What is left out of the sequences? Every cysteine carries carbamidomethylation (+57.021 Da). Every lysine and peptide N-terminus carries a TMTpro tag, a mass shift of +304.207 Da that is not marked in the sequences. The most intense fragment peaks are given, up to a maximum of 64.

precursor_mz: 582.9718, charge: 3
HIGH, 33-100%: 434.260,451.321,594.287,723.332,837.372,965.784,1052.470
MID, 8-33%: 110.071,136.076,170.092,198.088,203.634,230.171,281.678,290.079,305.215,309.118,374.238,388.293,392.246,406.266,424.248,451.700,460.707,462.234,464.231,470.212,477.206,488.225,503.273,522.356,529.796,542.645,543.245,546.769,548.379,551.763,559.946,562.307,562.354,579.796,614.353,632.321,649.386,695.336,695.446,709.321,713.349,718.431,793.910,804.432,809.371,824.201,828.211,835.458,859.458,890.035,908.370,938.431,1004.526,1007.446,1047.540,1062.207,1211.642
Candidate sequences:
  ECENTNIMK: almost certain
PTMs: only the fixed ones
Chemical formula: C60[13C]14H125N15[15N]4O24S2
Monoisotopic mass: 1745.8937 Da
Bond coverage: 7 of 8
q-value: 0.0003
From protein: Guanylate cyclase soluble subunit alpha-2 (GUCY1A2, P33402)
Peaks accounted for: 305.22 (whole tag), 406.27 (a_1), 434.26 (b_1), 451.32 (y_1), 594.29 (b_2), 695.34 (a_3), 695.45 (y_3), 723.33 (b_3), 837.37 (b_4), 938.43 (b_5), 1052.47 (b_6)

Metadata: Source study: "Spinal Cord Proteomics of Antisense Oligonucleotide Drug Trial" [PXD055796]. Organism of origin: Homo sapiens. The sample: run type: fraction series; material: spinal cord tissue; extract: high-pH reversed-phase peptide fraction; fraction: 62. Peptides were produced with trypsin as the protease. Run on Orbitrap Astral, fragmented with HCD.